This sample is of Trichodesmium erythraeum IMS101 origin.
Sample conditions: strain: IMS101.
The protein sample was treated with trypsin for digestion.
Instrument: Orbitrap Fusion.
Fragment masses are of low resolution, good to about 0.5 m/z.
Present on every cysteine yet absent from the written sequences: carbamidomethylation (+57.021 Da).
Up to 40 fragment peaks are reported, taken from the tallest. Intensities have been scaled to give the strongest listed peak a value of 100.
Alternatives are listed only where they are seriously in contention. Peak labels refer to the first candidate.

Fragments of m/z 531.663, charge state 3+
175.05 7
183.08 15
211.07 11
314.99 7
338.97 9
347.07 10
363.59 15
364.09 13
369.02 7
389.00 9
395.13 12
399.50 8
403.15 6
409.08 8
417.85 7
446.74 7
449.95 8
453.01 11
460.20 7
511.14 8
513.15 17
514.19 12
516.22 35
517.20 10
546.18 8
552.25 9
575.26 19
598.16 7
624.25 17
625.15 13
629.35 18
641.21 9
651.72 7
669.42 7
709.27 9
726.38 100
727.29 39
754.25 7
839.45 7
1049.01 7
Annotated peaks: y1+ +R (175.05) | y3+ +VE (403.15) | y4+ +L (516.22) | y5+ +L (629.35) | y6+ +P (726.38) | y6++ (363.59) | y7+ +I (839.45) | b5+ (513.15) | b7+ +GA (641.21) | b8+ +L (754.25) | y11-H2O++ (575.26) | b4-NH3+ (409.08) | b6-H2O+ (552.25) | b7-NH3+ (624.25) | y4+ isotope (517.20) | y6+ isotope (727.29)
Best candidate: ALIQSGALIPLLVER
How sure: 0.99
Chemical formula: C73H129N19O20 | Calculated mass: 1591.9661 Da | Explained intensity: 60% | Backbone bonds with an ion: 8 of 14 | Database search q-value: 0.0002